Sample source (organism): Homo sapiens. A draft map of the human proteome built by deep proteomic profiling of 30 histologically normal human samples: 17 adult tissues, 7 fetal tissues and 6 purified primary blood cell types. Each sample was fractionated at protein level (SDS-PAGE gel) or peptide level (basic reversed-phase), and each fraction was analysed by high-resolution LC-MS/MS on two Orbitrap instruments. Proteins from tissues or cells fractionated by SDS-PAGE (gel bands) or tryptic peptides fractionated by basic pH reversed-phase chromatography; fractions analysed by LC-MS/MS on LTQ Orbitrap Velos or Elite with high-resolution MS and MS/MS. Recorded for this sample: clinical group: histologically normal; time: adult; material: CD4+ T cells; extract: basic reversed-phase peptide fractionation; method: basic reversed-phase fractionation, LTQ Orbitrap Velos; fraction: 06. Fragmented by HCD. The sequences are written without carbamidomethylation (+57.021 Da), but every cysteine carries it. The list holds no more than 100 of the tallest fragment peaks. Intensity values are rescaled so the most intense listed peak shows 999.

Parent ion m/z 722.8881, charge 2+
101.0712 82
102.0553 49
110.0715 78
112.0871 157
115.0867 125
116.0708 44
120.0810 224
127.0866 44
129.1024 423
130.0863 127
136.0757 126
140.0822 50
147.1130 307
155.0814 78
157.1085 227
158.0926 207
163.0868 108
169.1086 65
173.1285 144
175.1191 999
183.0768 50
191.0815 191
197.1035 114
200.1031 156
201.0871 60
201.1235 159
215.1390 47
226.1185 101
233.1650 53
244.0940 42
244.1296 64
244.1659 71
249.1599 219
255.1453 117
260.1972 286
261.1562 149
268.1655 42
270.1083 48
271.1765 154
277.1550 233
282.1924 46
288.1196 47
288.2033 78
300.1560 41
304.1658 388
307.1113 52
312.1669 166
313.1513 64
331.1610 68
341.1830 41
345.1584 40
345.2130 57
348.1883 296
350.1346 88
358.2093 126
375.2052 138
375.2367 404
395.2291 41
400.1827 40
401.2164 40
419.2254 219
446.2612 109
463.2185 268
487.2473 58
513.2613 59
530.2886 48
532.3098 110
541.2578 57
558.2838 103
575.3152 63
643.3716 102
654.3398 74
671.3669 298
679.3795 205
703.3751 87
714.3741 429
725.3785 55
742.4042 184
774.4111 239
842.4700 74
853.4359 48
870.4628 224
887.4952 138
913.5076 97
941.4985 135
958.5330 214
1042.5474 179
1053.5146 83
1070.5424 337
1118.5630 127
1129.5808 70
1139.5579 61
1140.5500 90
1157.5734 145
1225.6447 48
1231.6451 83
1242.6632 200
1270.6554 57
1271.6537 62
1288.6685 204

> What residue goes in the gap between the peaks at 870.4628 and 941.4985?
The residue matching the gap of 71.0357 is alanine (A), residue mass 71.0371.

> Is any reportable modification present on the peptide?
Negative.

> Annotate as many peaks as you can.
175.1191 y1, 288.2033 y2, 375.2367 y3, 575.3152 y5, 703.3751 y6, 774.4111 y7, 887.4952 y8, 958.5330 y9, 1118.5630 y10, 1231.6451 y11, 1288.6685 y12, 487.2473 b4, 558.2838 b5, 671.3669 b6, 742.4042 b7, 870.4628 b8, 941.4985 b9, 1070.5424 b10, 1157.5734 b11, 1270.6554 b12, 157.1085 y1-18, 158.0926 y1-17, 271.1765 y2-17, 358.2093 y3-17, 1271.6537 y12-17, 197.1035 b2-17, 541.2578 b5-17, 654.3398 b6-17, 725.3785 b7-17, 853.4359 b8-17, 1053.5146 b10-17, 1139.5579 b11-18, 1140.5500 b11-17, 530.2886 a5, 643.3716 a6, 842.4700 a8, 913.5076 a9, 1042.5474 a10, 1129.5808 a11, 1242.6632 a12, 714.3741 parent-17^2+, 173.1285 int SL-28, 183.0768 int AE-18, 200.1031 int AQ, 201.0871 int AE, 201.1235 int SL, 270.1083 int AES-18, 288.1196 int AES, 345.1584 int LCA, 400.1827 int AQAE, 101.0712 Q immonium, 102.0553 E immonium, 112.0871 R-17 immonium

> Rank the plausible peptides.
1. RGLCAIAQAESLR (99%)

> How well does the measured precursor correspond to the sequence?
Computed m/z 722.8881, giving 0.0 ppm error.